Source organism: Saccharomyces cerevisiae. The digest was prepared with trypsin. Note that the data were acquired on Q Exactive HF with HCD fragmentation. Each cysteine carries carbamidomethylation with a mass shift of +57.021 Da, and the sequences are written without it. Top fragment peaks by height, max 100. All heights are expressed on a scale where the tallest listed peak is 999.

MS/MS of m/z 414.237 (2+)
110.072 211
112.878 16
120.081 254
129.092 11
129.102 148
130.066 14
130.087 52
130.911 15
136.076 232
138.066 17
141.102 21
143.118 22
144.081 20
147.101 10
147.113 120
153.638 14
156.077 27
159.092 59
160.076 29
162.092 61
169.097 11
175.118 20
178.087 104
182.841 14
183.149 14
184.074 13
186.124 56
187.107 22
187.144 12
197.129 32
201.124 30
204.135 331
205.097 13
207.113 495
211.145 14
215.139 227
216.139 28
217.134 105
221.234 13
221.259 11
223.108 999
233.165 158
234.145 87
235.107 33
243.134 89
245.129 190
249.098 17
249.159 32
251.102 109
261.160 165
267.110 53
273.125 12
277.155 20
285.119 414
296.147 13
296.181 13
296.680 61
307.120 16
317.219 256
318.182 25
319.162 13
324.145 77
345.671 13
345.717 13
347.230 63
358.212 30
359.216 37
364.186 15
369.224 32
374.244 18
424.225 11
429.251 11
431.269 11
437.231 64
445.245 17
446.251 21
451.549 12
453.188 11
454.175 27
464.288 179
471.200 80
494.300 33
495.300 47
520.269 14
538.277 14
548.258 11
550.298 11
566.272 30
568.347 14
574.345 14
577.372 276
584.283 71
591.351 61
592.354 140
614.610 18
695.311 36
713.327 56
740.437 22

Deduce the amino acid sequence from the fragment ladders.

Precursor neutral mass is 826.459 Da (m/z 414.237, charge state 2+).

Reading from the C-terminal end, the y series starts at water plus a proton (19.018):
y1 147.113: +128.095 = K
y2 204.135: +57.022 = G
y3 317.219: +113.084 = L/I
y4 464.288: +147.069 = F
y5 577.372: +113.084 = L/I
y6 740.437: +163.065 = Y
From the final y ion to the whole peptide (MH+): 87.03 = S

Here is the b series, read from the N-terminus and starting from a proton (1.007):
b2 251.102: +250.095 = possibly S + Y
b3 364.186: +113.084 = L/I

The match is SYLFLGK (calculated mass 826.459 Da). Note that the steps do not separate L from I.

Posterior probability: 99%
Assignments: 147.113 -> y1, 204.135 -> y2, 317.219 -> y3, 464.288 -> y4, 577.372 -> y5, 740.437 -> y6, 251.102 -> b2, 364.186 -> b3, 129.102 -> y1-H2O, 130.087 -> y1-NH3, 186.124 -> y2-H2O, 187.107 -> y2-NH3, 223.108 -> a2, 318.182 -> int(FLG), 374.244 -> int(LFL), 424.225 -> int(YLF), 431.269 -> int(LFLG), 120.081 -> Imm-F, 136.076 -> Imm-Y